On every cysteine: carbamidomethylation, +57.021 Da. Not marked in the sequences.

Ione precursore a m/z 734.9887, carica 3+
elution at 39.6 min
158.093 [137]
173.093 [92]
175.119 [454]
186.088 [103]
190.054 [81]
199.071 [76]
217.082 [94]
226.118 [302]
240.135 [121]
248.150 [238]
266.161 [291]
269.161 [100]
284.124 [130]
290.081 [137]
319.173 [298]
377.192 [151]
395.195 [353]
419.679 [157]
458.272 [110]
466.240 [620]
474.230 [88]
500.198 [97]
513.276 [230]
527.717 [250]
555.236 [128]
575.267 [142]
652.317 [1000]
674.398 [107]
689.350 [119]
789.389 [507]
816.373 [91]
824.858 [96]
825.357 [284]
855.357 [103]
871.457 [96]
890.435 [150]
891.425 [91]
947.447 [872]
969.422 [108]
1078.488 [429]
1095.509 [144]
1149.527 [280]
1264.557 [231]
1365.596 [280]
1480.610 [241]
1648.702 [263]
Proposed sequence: HKECPADTDAMGTHWFSGR (confidence 0.99)
Mods: only the fixed ones
Calculated mass: 2201.9371 Da
Error: +3.2 ppm
Explained intensity: 78%
Backbone bonds with an ion: 14 of 18
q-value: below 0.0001
Observed mass: 2201.944 Da
Stretches of unproven order: H1-K2, E3-C4, P5-A6, S17-G18
Interpreted peaks: 652.317 (y5); 947.447 (y8); 466.240 (y4); 789.389 (y6); 175.119 (y1); 1078.488 (y9); 395.195 (y6^2+); 319.173 (y3); 266.161 (b2); 1149.527 (y10); 1365.596 (y12); 1648.702 (y15); 527.717 (b9^2+); 1480.610 (y13); 248.150 (b2-18); 1264.557 (y11); 419.679 (b7^2+); 377.192 (b3-18); 890.435 (y7); 575.267 (y10^2+); 158.093 (y1-17); 290.081 (internal-EC); 284.124 (internal-PAD); 555.236 (b4); 500.198 (internal-PADTD); 824.858 (y15^2+); 217.082 (internal-DT); 474.230 (y8^2+); 199.071 (internal-DT-18)

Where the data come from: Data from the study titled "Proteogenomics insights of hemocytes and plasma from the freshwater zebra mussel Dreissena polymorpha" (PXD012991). Sample from Dreissena polymorpha. The protease used was trypsin. The peptides were measured on Q Exactive.